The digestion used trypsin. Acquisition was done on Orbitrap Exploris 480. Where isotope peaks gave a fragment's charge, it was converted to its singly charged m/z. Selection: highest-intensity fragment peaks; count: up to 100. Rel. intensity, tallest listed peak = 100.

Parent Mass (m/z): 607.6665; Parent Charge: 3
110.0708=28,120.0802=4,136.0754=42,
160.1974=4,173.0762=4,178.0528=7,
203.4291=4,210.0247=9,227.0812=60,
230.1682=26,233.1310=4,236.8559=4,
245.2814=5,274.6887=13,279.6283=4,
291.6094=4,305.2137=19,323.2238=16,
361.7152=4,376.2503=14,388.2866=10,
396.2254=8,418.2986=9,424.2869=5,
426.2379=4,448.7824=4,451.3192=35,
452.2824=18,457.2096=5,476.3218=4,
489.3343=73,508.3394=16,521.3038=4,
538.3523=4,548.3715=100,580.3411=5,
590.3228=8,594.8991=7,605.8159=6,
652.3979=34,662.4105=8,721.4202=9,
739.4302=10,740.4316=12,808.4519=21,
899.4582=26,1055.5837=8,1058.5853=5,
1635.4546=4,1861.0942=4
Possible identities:
1) (tmtpro)-ALYSC(cam)M(ox)LNPK(tmtpro): 99%
Modifications: a TMTpro tag on the N-terminus, carbamidomethylation on C5, oxidation on M6 and a TMTpro tag on K10; Calculated monoisotopic mass: 1819.9822 Da; Intensity explained: 52%; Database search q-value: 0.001; Neutral mass: 1819.978 Da
Annotation: y_2 at 548.3715 | b_2 at 489.3343 | imm. Y at 136.0754 | y_1 at 451.3192 | b_3 at 652.3979 | b_5 at 899.4582 | intact tag at 305.2137 | b_1 at 376.2503 | y_2 2+ at 274.6887 | b_4 at 739.4302 | b_4-H2O at 721.4202 | y_3 at 662.4105